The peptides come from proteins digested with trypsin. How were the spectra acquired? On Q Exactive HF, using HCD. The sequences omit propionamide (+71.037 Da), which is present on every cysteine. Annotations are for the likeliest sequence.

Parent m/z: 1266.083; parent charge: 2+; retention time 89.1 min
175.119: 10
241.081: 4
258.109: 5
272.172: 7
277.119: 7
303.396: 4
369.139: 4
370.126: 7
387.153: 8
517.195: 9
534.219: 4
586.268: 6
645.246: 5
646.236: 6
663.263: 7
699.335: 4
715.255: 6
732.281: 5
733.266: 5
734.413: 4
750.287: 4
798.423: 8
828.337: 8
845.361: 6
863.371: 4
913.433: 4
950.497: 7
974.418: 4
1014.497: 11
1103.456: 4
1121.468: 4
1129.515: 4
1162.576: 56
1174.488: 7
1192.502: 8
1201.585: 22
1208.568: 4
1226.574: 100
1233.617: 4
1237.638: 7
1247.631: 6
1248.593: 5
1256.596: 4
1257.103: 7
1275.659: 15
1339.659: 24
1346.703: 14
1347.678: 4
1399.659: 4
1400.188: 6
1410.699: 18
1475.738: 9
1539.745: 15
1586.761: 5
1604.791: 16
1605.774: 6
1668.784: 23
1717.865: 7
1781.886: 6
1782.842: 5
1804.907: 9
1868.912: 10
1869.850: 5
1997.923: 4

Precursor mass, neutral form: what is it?
With 1.00728 as the proton mass, (m/z − 1.00728) × 2 = 2530.151 Da.

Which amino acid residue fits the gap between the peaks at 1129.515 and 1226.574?
With a residue mass of 97.053, proline (P) matches the gap of 97.059.

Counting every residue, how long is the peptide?
Residue count: 21.

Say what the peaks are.
175.119 y1
586.268 y4
798.423 y6
1014.497 y8
1129.515 y9
1226.574 y10
1339.659 y11
1410.699 y12
1539.745 y13
1668.784 y14
1781.886 y15
1868.912 y16
1997.923 y17
258.109 b2
387.153 b3
534.219 b4
663.263 b5
750.287 b6
863.371 b7
1121.468 b9
1192.502 b10
950.497 y8-CH4SO
1162.576 y10-CH4SO
1208.568 y10-H2O
1275.659 y11-CH4SO
1346.703 y12-CH4SO
1475.738 y13-CH4SO
1604.791 y14-CH4SO
1717.865 y15-CH4SO
1804.907 y16-CH4SO
241.081 b2-NH3
369.139 b3-H2O
370.126 b3-NH3
517.195 b4-NH3
645.246 b5-H2O
646.236 b5-NH3
732.281 b6-H2O
733.266 b6-NH3
845.361 b7-H2O
974.418 b8-H2O
1103.456 b9-H2O
1174.488 b10-H2O
277.119 int. EF

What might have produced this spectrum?
QEEFESIEEALPDTDVLYM(ox)TR
Probability correct: 0.99